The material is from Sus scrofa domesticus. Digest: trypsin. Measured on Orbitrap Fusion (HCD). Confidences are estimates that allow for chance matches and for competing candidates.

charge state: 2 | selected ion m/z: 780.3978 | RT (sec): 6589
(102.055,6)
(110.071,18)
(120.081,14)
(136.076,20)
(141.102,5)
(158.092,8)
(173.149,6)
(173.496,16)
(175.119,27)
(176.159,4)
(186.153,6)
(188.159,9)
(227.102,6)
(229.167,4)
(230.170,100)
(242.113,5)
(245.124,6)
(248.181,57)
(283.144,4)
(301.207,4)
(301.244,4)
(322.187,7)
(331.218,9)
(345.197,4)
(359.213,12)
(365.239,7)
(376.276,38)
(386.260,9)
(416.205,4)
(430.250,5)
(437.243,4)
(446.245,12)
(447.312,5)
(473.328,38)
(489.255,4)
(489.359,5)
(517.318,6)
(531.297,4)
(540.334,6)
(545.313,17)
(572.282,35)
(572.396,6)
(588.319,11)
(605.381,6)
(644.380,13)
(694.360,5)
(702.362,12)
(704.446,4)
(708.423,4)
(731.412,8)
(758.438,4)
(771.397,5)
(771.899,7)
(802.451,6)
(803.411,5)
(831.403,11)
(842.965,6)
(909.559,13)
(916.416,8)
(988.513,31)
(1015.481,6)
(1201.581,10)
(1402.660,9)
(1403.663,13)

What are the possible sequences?
[TMT6plex]-ESVVSAADYFSR - near certain, 99%

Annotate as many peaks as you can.
102.06 is imm E, 120.08 is imm F, 136.08 is imm Y, 158.09 is y1-17, 175.12 is y1, 230.17 is whole tag, 245.12 is y2-17, 331.22 is a1, 359.21 is b1, 446.25 is b2, 517.32 is a3, 545.31 is b3, 572.28 is y4, 644.38 is b4, 731.41 is b5, 771.40 is prec-18^2, 771.90 is prec-18^2 iso1, 802.45 is b6, 916.42 is y8, 988.51 is b8, 1015.48 is y9, 1201.58 is y11

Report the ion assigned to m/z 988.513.
The peak at m/z 988.513 comes from b8, that is, the first 8 residues (ESVVSAAD), charge 1+.

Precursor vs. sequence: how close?
Expected m/z 780.3988; deviation -1.3 ppm.